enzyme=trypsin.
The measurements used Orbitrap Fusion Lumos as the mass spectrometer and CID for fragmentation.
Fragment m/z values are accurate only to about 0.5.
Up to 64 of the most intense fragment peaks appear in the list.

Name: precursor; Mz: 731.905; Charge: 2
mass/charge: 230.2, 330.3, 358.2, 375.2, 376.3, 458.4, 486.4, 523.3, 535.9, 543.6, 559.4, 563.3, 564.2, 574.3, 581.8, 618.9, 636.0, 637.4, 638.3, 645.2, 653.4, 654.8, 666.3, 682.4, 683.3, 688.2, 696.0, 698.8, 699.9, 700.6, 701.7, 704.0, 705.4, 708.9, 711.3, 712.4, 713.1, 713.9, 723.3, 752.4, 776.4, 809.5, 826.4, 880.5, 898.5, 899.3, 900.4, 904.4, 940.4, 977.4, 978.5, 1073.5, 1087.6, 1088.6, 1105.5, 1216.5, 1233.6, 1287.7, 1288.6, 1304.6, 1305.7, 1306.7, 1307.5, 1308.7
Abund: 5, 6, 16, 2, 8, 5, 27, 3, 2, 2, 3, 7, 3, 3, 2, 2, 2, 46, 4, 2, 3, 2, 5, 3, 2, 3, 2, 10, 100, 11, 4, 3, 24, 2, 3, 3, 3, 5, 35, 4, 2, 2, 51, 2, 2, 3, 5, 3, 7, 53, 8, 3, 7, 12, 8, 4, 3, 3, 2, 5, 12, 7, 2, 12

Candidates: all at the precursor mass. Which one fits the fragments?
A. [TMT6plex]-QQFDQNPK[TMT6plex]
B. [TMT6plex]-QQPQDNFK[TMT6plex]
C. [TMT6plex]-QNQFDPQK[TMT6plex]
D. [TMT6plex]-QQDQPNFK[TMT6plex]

Answer: B
Matches among the b and y ions: 6 for A, 13 for B, 4 for C and 10 for D.

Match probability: 0.99
Fragment assignments: a1 at 330.3, b1 at 358.2, y1 at 376.3, a2 at 458.4, b2 at 486.4, y2 at 523.3, y3 at 637.4, y3+i at 638.3, b4 at 711.3, precursor-H2O²⁺ at 723.3, y4 at 752.4, b5-NH3 at 809.5, b5 at 826.4, y5 at 880.5, b6 at 940.4, y6 at 977.4, y6+i at 978.5, y7-NH3 at 1088.6, y7 at 1105.5